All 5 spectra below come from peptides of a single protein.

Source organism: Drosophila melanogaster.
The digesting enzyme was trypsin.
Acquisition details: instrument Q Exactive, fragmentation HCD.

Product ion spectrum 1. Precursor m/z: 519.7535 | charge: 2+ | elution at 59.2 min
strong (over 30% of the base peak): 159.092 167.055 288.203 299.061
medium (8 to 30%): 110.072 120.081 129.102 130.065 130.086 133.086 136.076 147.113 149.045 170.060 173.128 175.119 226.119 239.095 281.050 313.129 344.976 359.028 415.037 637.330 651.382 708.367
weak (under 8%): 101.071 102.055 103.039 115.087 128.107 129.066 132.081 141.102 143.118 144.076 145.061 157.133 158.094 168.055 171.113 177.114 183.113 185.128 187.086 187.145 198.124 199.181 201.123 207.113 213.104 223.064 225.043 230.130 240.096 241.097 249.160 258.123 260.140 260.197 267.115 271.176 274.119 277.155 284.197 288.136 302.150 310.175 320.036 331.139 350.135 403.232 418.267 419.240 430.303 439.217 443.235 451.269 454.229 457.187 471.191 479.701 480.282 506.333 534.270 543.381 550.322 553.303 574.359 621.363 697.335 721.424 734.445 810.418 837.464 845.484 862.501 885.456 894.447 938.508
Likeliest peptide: GSWASFDLR [99%]
Peak assignments: 175.119 y1; 288.203 y2; 403.232 y3; 637.330 y5; 708.367 y6; 894.447 y7; 145.061 b2; 331.139 b3; 158.094 y1-NH3; 271.176 y2-NH3; 439.217 y7-NH3 2+; 313.129 b3-H2O; 350.135 SFD internal; 120.081 immonium F; 159.092 immonium W

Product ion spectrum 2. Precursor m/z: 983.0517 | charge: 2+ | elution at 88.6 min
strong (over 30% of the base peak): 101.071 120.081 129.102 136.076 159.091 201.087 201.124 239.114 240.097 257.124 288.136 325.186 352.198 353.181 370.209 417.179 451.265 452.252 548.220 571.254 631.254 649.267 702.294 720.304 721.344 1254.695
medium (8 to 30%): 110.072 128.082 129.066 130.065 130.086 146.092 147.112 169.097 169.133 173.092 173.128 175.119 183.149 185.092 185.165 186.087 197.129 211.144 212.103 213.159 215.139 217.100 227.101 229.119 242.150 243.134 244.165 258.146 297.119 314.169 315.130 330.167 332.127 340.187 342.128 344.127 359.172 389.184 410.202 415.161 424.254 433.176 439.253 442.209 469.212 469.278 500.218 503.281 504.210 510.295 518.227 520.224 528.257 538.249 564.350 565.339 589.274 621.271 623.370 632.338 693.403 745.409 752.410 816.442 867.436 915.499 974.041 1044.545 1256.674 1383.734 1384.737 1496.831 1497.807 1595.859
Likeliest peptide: QQIVLEPIEVAIEDIQK [99%]
Peak assignments: 147.112 y1; 503.281 y4; 745.409 y6; 816.442 y7; 915.499 y8; 1044.545 y9; 1254.695 y11; 1383.734 y12; 1496.831 y13; 1595.859 y14; 257.124 b2; 370.209 b3; 469.278 b4; 129.102 y1-H2O; 130.086 y1-NH3; 258.146 y2-NH3; 239.114 b2-H2O; 240.097 b2-NH3; 352.198 b3-H2O; 353.181 b3-NH3; 451.265 b4-H2O; 452.252 b4-NH3; 564.350 b5-H2O; 565.339 b5-NH3; 693.403 b6-H2O; 101.071 a1; 974.041 p-H2O 2+; 314.169 AIE internal; 340.187 LEP internal; 439.253 VLEP internal; 510.295 PIEVA internal; 1384.737 y12 M+1

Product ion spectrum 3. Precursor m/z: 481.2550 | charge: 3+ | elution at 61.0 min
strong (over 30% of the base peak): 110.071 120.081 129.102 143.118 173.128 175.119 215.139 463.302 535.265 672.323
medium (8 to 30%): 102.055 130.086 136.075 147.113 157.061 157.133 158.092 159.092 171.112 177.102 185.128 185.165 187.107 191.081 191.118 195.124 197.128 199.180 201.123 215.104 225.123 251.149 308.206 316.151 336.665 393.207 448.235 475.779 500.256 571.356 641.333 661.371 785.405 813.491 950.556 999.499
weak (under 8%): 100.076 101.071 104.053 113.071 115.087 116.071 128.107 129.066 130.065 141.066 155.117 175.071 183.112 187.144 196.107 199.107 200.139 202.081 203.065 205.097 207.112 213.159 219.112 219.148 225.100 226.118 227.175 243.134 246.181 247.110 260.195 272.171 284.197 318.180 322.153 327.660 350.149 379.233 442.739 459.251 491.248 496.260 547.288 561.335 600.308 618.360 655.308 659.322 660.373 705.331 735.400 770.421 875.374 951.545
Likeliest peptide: ELSIDVLHSMAAR [99%]
Peak assignments: 175.119 y1; 448.235 y4; 535.265 y5; 672.323 y6; 336.665 y6 2+; 785.405 y7; 393.207 y7 2+; 442.739 y8 2+; 999.499 y9; 500.256 y9 2+; 600.308 y11 2+; 243.134 b2; 770.421 b7; 158.092 y1-NH3; 327.660 y6-H2O 2+; 491.248 y9-H2O 2+; 225.123 b2-H2O; 102.055 a1; 215.139 a2; 316.151 SID internal; 104.053 immonium M; 110.071 immonium H

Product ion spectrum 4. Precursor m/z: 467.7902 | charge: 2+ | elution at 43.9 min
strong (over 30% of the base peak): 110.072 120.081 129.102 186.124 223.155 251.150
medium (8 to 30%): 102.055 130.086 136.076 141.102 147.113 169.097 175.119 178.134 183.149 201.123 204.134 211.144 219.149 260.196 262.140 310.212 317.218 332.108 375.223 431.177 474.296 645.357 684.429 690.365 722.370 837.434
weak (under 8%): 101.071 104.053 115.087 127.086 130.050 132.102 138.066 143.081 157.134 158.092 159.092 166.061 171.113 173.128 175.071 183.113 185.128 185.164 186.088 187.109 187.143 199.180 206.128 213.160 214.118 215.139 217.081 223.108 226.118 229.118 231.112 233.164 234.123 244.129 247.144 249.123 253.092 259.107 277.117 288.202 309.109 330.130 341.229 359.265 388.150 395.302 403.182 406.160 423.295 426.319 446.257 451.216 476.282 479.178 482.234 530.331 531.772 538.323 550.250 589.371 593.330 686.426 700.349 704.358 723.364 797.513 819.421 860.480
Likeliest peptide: HLPLVLDK [99%]
Peak assignments: 147.113 y1; 262.140 y2; 375.223 y3; 474.296 y4; 684.429 y6; 797.513 y7; 251.150 b2; 129.102 y1-H2O; 130.086 y1-NH3; 244.129 y2-H2O; 223.155 a2; 310.212 PLV internal; 423.295 LPLV internal; 538.323 PLVLD internal; 110.072 immonium H

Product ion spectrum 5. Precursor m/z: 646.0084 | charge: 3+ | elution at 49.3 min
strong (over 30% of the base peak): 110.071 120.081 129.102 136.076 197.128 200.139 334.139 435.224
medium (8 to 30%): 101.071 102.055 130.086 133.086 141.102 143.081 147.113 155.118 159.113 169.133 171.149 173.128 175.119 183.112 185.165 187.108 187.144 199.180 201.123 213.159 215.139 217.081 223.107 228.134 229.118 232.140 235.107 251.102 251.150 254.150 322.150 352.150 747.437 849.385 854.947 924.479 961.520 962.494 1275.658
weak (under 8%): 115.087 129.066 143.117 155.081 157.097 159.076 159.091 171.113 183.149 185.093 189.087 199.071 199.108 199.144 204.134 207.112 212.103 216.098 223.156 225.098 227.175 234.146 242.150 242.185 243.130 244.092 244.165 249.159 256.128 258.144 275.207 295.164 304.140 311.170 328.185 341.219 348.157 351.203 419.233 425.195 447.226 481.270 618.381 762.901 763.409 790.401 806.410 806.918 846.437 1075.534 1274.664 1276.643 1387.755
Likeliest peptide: NIPSHIGENNIETELKK [99%]
Peak assignments: 147.113 y1; 275.207 y2; 618.381 y5; 1274.664 y11; 1387.755 y12; 762.901 y13 2+; 806.410 y14 2+; 854.947 y15 2+; 228.134 b2; 129.102 y1-H2O; 130.086 y1-NH3; 846.437 y15-NH3 2+; 200.139 a2; 304.140 PSH-H2O internal; 322.150 PSH internal; 102.055 immonium E; 110.071 immonium H; 763.409 y13 2+ M+1; 806.918 y14 2+ M+1; 1275.658 y11 M+1

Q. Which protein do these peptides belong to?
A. LD20667p (Zir, Q9VPI9).